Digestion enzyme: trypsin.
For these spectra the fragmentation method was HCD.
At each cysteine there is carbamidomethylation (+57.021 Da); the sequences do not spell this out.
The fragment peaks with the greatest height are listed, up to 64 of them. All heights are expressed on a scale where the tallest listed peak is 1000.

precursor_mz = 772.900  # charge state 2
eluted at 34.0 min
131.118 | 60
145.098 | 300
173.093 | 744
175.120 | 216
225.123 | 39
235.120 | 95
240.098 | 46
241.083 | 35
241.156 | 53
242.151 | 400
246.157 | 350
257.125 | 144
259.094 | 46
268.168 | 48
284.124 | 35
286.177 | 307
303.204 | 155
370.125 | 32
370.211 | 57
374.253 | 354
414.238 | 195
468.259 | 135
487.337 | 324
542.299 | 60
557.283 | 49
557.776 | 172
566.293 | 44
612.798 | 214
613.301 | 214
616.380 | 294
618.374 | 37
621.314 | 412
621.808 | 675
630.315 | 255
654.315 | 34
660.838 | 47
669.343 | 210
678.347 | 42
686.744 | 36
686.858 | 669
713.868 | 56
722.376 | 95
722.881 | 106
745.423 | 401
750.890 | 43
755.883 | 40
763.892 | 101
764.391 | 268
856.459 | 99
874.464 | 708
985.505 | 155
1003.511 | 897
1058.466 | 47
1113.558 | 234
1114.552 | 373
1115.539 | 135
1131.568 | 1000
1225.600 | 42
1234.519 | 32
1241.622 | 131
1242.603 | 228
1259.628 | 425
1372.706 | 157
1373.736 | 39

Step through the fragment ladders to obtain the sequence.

The precursor m/z of 772.900 at charge 2+ translates to a neutral mass of 1543.785 Da.

y ladder as read from the C-terminus, with water plus a proton (19.018) as the base:
y1 175.120: +156.102 = R
y2 246.157: +71.037 = A
y3 374.253: +128.096 = K
y4 487.337: +113.084 = L/I
y5 616.380: +129.043 = E
y6 745.423: +129.043 = E
y7 874.464: +129.041 = E
y8 1003.511: +129.047 = perhaps E
y9 1131.568: +128.057 = Q
y10 1259.628: +128.060 = Q
y11 1372.706: +113.078 = L/I
MH+ minus the last y ion: 172.09 = a mass that would fit A + T

Start at 1.007 (a proton) and follow the b series from the N-terminus:
b2 173.093: +172.086 = a mass that would fit A + T
b3 286.177: +113.084 = L/I
b4 414.238: +128.061 = Q
b5 542.299: +128.061 = Q
b(n) 1058.466: +516.167 = a gap, left open

Sequence with mass gaps: [172.086 Da]LQQ[129.047 Da]EEELKAR. L stands for leucine or isoleucine, which have the same mass.

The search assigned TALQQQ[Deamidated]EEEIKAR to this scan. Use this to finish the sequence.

Gap 172.086 -> TA (172.085)
Gap 129.047 -> Q[Deamidated] (129.043)
Whole peptide: calculated 1543.784 Da, measured 1543.785.

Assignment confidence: 99%
Fragment ions:
m/z 1131.568: y9
m/z 1003.511: y8
m/z 173.093: b2
m/z 874.464: y7
m/z 621.808: y10-NH3^2+
m/z 686.858: y11^2+
m/z 1259.628: y10
m/z 621.314: y10-H2O^2+
m/z 745.423: y6
m/z 242.151: internal LQ
m/z 1114.552: y9-NH3
m/z 374.253: y3
m/z 246.157: y2
m/z 487.337: y4
m/z 286.177: b3
m/z 145.098: a2
m/z 616.380: y5
m/z 764.391: p-NH3^2+
m/z 630.315: y10^2+
m/z 1113.558: y9-H2O
m/z 1242.603: y10-NH3
m/z 175.120: y1
m/z 414.238: b4
m/z 557.776: y9-NH3^2+
m/z 1372.706: y11
m/z 985.505: y8-H2O
m/z 257.125: internal QQ
m/z 1241.622: y10-H2O
m/z 722.881: y12^2+ isotope
m/z 763.892: p-H2O^2+
m/z 856.459: y7-H2O
m/z 722.376: y12^2+
m/z 542.299: b5
m/z 370.211: internal LQQ
m/z 713.868: y12-NH3^2+
m/z 557.283: y9-H2O^2+
m/z 268.168: b3-H2O
m/z 1058.466: b9
m/z 259.094: internal Q[Deamidated]E
m/z 566.293: y9^2+
m/z 678.347: y11-NH3^2+
m/z 241.083: internal Q[Deamidated]E-H2O
m/z 654.315: b6-NH3